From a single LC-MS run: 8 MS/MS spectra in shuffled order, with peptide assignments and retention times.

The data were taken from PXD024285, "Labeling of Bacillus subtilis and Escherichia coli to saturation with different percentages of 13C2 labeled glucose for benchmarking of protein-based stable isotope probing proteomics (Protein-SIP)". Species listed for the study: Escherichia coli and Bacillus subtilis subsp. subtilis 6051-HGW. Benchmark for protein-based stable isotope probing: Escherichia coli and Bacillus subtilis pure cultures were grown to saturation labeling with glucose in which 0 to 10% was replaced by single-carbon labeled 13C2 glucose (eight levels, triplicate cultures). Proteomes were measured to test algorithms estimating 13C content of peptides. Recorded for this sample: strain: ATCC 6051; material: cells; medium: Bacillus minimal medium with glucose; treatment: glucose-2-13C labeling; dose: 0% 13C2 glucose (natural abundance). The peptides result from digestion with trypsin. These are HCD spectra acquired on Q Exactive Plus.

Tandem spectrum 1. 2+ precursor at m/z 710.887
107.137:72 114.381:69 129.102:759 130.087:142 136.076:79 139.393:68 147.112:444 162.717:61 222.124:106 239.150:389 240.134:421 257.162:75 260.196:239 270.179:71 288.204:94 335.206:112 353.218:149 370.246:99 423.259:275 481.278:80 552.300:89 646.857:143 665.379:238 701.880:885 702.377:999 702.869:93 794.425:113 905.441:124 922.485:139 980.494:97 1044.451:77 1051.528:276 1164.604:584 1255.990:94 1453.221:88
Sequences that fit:
- QKLEQELEYLK	99%
What each peak is: precursor-17^2+ (702.377), precursor-18^2+ (701.880), y1-18 (129.102), y9 (1164.604), y1 (147.112), b2-17 (240.134), b2-18 (239.150), y8 (1051.528), y3 (423.259), y2 (260.196), y5 (665.379), b3-17 (353.218), y10^2+ (646.857), y1-17 (130.087), y7 (922.485), y6 (794.425), b3 (370.246), b8-18 (980.494), y4 (552.300), b4-18 (481.278), imm(Y) (136.076), b2 (257.162)
RT (min): 64.7

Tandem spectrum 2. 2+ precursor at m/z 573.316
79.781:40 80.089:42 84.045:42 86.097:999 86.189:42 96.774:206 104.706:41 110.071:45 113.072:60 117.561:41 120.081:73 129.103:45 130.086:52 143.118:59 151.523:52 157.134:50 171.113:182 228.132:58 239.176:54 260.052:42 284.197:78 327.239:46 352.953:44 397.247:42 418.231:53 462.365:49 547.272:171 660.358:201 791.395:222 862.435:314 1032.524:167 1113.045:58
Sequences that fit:
- IGLAMIEAAEK	99%
What each peak is: imm(L/I) (86.097), y8 (862.435), y7 (791.395), y6 (660.358), b2 (171.113), y5 (547.272), b3 (284.197), a2 (143.118), y4 (418.231), y1-17 (130.086), y1-18 (129.103), imm(E-18) (84.045)
RT (min): 78.5

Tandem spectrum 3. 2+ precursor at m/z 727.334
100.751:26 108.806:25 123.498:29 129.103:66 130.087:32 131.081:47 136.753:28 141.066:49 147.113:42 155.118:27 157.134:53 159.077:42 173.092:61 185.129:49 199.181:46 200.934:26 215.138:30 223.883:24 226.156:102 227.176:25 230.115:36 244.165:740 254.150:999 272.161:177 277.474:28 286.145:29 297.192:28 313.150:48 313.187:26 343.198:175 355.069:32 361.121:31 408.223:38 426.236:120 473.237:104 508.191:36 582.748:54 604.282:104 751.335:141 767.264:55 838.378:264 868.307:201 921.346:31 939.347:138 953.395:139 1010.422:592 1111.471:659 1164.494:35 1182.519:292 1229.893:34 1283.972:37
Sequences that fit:
- GTIATGDSFMNDPK	99%
What each peak is: b3-18 (254.150), y2 (244.165), y10 (1111.471), y9 (1010.422), y11 (1182.519), y7 (838.378), b3 (272.161), b4 (343.198), y6 (751.335), y8 (953.395), b5-18 (426.236), y4 (473.237), y5 (604.282), y2-18 (226.156), y1-18 (129.103), internal AT (173.092), y11-18^2+ (582.748), internal IA-28 (157.134), internal IA (185.129), b2-18 (141.066), a2 (131.081), b2 (159.077), y1 (147.113), internal ATG (230.115), y11-18 (1164.494), y1-17 (130.087), internal TI (215.138)
RT (min): 62.3

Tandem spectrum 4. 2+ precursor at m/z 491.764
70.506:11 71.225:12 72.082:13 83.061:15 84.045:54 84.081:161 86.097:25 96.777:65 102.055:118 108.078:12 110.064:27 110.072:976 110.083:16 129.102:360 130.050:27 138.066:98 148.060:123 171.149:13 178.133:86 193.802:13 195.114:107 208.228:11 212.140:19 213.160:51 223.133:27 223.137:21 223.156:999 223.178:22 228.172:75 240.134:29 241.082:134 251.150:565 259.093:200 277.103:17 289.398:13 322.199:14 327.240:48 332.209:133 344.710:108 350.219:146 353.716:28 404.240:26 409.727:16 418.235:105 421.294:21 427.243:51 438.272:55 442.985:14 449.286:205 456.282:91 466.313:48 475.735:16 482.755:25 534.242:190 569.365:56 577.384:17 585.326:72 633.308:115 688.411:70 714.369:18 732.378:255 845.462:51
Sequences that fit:
- HIVVKEEE	99%
What each peak is: a2 (223.156), imm(H) (110.072), b2 (251.150), y6 (732.378), b4 (449.286), y2-18 (259.093), y4 (534.242), imm(K-17) (84.081), b3 (350.219), b3-18 (332.209), y1 (148.060), imm(E) (102.055), y5 (633.308), b6-18^2+ (344.710), b7^2+ (418.235), internal VVKE (456.282), internal VK (228.172), b6-18 (688.411), imm(E-18) (84.045), internal IV (213.160), y7 (845.462), internal VVK (327.240), b6^2+ (353.716), y1-18 (130.050), precursor-18^2+ (482.755), imm(L/I) (86.097), a4 (421.294), y6-18 (714.369), y2 (277.103), b5 (577.384), b7-17^2+ (409.727), imm(V) (72.082)
RT (min): 34.9

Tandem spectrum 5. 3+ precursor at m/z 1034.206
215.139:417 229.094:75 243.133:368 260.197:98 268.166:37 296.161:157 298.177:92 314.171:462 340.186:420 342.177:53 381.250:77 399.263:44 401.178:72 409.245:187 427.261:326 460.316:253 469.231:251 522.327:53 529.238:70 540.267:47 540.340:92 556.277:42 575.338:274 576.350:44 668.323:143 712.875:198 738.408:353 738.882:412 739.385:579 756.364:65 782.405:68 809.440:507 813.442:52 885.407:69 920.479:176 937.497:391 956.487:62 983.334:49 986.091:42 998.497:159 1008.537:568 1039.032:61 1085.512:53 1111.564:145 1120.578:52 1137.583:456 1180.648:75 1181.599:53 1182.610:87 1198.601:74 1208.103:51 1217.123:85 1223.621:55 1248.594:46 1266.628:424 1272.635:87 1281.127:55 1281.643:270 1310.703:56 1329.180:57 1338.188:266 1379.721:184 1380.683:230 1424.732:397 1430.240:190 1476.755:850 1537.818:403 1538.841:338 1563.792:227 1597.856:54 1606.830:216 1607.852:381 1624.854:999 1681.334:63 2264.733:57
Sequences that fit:
- EIALLENLQREDLSPLEEAQAYDSLLK	99%
What each peak is: b14 (1624.854), y13 (1476.755), y13^2+ isotope (739.385), y9 (1008.537), y7 (809.440), b3 (314.171), y10 (1137.583), y11 (1266.628), internal PLE (340.186), a2 (215.139), y13^2+ (738.882), b13 (1537.818), b12 (1424.732), y8 (937.497), b14-17 (1607.852), b2 (243.133), y6 (738.408), b4 (427.261), y5 (575.338), y4 (460.316), internal PLEE (469.231), y14 (1563.792), b14-18 (1606.830), b12^2+ (712.875), b4-18 (409.245), y12 (1379.721), y8-17 (920.479), b3-18 (296.161), internal PLEEAQ (668.323), y2 (260.197), internal LSP (298.177), b5 (540.340), y22-17^2+ (1272.635), b10 (1180.648), internal RED (401.178), internal QRED (529.238), y14^2+ (782.405), y18^2+ (1039.032), y23-17^2+ (1329.180), y22^2+ (1281.127), b5-18 (522.327), y21-17^2+ (1208.103), internal PLEEA (540.267), y11-18 (1248.594), a4 (399.263)
RT (min): 115.5

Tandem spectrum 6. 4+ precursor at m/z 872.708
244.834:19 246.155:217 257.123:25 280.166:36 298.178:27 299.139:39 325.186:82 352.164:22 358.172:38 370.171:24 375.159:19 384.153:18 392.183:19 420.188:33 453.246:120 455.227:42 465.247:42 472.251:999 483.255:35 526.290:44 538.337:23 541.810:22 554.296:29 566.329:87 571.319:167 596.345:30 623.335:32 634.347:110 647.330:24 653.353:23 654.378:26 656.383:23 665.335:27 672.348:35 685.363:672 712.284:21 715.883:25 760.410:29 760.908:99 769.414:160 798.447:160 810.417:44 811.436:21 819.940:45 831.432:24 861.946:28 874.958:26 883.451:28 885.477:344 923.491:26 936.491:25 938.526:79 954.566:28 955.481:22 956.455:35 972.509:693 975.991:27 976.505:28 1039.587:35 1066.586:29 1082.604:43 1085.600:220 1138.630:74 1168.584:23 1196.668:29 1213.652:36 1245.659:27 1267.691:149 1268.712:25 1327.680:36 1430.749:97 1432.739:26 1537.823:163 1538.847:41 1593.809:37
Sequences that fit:
- ANPSLLDKVTVEYYGAQTPLNQLSSINVPEAR	99%
What each peak is: y4 (472.251), y9 (972.509), y6 (685.363), y8 (885.477), y10 (1085.600), y2 (246.155), y5 (571.319), y14 (1537.823), y14^2+ (769.414), y7 (798.447), b12 (1267.691), internal PLNQ (453.246), b12^2+ (634.347), y14-17^2+ (760.908), b13 (1430.749), internal PLNQL (566.329), internal PLN (325.186), b9 (938.526), b11 (1138.630), y15^2+ (819.940), y4-17 (455.227), b5-18 (465.247), y3-17 (358.172), b14 (1593.809), y11 (1213.652), y12 (1327.680), internal PSL-18 (280.166), b5 (483.255), b10 (1039.587), internal YGAQ (420.188), b6 (596.345), y14-18^2+ (760.410), y5-17 (554.296), b18^2+ (975.991), internal PSL (298.178), y16-18^2+ (874.958), internal PSLLDK (654.378), b13^2+ (715.883), internal GAQ (257.123), b4 (370.171), y9-17 (955.481), b4-18 (352.164), y15-17^2+ (811.436), internal VEY (392.183), internal YYG (384.153)
RT (min): 102.8

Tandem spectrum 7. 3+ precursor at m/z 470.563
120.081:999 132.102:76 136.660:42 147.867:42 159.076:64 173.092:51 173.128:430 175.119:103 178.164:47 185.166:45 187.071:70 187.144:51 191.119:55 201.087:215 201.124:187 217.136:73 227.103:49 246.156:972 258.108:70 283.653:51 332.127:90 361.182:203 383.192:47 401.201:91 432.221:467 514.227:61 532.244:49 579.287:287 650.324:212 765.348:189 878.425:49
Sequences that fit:
- TVAEMIDAFADAR	99%
What each peak is: imm(F) (120.081), y2 (246.156), y4 (432.221), a2 (173.128), y5 (579.287), internal AE (201.087), y6 (650.324), y3 (361.182), y7 (765.348), b2 (201.124), y1 (175.119), b4 (401.201), internal AEM (332.127), internal ADA (258.108), internal DA (187.071), internal DA-28 (159.076), b5-18 (514.227), internal AE-28 (173.092), y8 (878.425), b5 (532.244), b4-18 (383.192)
RT (min): 99.1

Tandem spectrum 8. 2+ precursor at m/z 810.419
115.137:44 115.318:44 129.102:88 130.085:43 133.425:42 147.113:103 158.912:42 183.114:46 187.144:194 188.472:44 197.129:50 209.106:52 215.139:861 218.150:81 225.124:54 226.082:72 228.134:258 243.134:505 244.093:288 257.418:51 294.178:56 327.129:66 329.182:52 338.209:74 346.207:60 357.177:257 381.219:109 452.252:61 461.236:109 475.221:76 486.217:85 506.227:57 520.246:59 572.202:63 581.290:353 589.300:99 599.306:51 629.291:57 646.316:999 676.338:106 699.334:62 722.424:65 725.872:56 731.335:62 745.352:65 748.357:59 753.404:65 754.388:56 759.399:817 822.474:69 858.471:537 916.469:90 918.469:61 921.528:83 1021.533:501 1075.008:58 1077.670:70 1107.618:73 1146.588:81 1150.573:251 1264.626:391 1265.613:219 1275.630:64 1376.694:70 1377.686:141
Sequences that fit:
- EILNEYVIGQDQAK	99%
What each peak is: y6 (646.316), a2 (215.139), y7 (759.399), y8 (858.471), b2 (243.134), y9 (1021.533), y11 (1264.626), b5-18 (581.290), internal NE (244.093), internal LN (228.134), internal LNE (357.177), y10 (1150.573), y12 (1377.686), y4 (461.236), y1 (147.113), y5 (589.300), y1-18 (129.102), y2 (218.150), b3-18 (338.209), internal NE-18 (226.082), b4-18 (452.252), y3 (346.207), y6-17 (629.291), internal NEYV (506.227), b2-18 (225.124), y3-17 (329.182), b5 (599.306), y1-17 (130.085)
RT (min): 74.9